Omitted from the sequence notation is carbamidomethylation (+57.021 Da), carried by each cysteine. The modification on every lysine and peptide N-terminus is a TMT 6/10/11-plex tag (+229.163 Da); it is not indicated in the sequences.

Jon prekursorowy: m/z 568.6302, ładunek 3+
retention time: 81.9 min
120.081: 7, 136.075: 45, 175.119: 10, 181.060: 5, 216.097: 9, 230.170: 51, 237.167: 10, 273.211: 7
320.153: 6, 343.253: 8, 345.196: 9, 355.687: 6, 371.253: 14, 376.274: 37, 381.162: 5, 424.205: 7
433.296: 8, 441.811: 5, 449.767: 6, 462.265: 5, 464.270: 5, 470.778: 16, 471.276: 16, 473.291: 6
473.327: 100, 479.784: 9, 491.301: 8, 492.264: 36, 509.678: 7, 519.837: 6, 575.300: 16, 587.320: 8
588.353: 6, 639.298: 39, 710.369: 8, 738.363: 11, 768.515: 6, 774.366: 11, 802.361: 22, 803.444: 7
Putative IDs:
  DFM(+15.99)YVSQDPK: almost certain
Modified residues: oxidation on M3 | Theoretical neutral mass: 1702.8642 Da | Backbone bonds with an ion: 8 of 9 | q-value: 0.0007 | Source protein: Trifunctional enzyme subunit beta, mitochondrial (HADHB, P55084)
Labelled peaks: imm(F) (120.081); imm(Y) (136.075); internal-SQ (216.097); whole tag (230.170); y2(2+) (237.167); b1 (345.196); y1 (376.274); a2 (464.270); y2 (473.327); b2 (492.264); b3-CH4SO (575.300); y3 (588.353); b3 (639.298); b4-CH4SO (738.363); a4 (774.366); b4 (802.361); y5 (803.444)

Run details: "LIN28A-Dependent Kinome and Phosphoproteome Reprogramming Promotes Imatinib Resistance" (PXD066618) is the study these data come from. The origin of the sample is Homo sapiens. The sample: material: cells; medium: IMDM with GlutaMAX and 10% fetal bovine serum; extract: pSer/pThr phosphopeptides (Ti4+-IMAC). The peptides result from digestion with trypsin. Spectra from Q Exactive Plus, fragmentation method HCD.